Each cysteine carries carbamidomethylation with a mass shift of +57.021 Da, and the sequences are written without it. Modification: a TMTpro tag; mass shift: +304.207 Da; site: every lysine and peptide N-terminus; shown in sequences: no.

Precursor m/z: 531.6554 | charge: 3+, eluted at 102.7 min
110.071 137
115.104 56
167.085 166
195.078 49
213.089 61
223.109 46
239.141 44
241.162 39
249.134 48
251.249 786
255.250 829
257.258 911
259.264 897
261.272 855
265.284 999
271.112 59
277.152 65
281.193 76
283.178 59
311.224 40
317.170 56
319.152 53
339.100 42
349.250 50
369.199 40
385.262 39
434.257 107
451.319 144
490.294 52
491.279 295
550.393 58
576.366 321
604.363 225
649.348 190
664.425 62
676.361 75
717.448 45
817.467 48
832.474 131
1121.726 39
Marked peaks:
  451.319 y1
  550.393 y2
  664.425 y3
  434.257 b1
  491.279 b2
  604.363 b3
  717.448 b4
  832.474 b5
  576.366 a3
Shortlist:
#1 EGLLDPNVK (0.99)
PTMs: only the fixed ones
Calculated mass: 1591.9431 Da
Error: +0.8 ppm
Explained intensity: 17%
Neutral mass: 1591.944 Da

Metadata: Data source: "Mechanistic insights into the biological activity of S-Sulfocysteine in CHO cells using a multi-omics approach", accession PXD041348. Organism(s): Cricetulus griseus. Protease for the digest: trypsin. Acquisition was done on timsTOF Pro.